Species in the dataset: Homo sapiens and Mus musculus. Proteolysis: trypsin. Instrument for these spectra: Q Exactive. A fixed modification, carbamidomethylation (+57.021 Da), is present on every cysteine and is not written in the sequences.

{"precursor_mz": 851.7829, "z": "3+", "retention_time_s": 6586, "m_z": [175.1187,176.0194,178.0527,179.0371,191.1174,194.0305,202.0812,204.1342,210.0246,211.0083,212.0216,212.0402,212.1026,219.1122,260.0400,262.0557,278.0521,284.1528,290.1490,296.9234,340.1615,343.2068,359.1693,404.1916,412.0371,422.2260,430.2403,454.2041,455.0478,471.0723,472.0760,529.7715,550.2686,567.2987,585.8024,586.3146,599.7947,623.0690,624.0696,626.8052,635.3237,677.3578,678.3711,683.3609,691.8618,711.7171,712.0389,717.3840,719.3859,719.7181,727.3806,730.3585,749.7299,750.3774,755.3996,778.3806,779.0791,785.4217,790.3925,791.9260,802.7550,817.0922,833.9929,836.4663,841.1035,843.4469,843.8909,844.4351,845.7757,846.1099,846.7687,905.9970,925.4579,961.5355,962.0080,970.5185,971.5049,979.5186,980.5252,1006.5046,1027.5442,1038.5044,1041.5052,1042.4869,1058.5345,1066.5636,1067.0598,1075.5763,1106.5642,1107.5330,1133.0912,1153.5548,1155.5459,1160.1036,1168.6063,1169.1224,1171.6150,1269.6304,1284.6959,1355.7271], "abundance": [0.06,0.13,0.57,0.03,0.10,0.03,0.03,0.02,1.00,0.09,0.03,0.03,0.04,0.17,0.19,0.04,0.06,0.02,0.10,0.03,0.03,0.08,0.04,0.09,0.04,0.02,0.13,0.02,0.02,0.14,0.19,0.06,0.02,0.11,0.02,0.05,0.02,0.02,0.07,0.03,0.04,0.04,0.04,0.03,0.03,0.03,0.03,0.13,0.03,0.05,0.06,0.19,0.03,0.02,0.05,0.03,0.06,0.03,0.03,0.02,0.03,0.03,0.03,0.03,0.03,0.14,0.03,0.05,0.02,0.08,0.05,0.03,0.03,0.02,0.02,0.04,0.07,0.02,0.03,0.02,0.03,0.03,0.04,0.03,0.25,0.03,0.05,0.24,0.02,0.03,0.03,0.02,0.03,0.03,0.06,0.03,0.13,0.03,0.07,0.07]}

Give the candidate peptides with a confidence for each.
FAANPNQNKNVALLSQLYHSPAR - 99%

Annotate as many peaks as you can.
mz,ion
175.1187,y1
191.1174,a2
219.1122,b2
284.1528,y5²⁺
290.1490,b3
340.1615,int. PNQ
343.2068,y3
404.1916,b4
422.2260,y7²⁺
430.2403,y4
454.2041,int. NPNQ
529.7715,y9²⁺
550.2686,b10²⁺
567.2987,y5
586.3146,y10²⁺
599.7947,b11²⁺
626.8052,b12-NH3²⁺
635.3237,b12²⁺
678.3711,y12²⁺
691.8618,b13²⁺
719.3859,y13-NH3²⁺
730.3585,y6
755.3996,y20³⁺
779.0791,y21³⁺
791.9260,b15²⁺
802.7550,y22³⁺
843.4469,y7
845.7757,prec-H2O³⁺
846.1099,prec-NH3³⁺
905.9970,y16²⁺
971.5049,y8
1041.5052,y9-NH3
1058.5345,y9
1066.5636,y19-H2O²⁺
1067.0598,y19-NH3²⁺
1075.5763,y19²⁺
1171.6150,y10
1269.6304,b12
1284.6959,y11
1355.7271,y12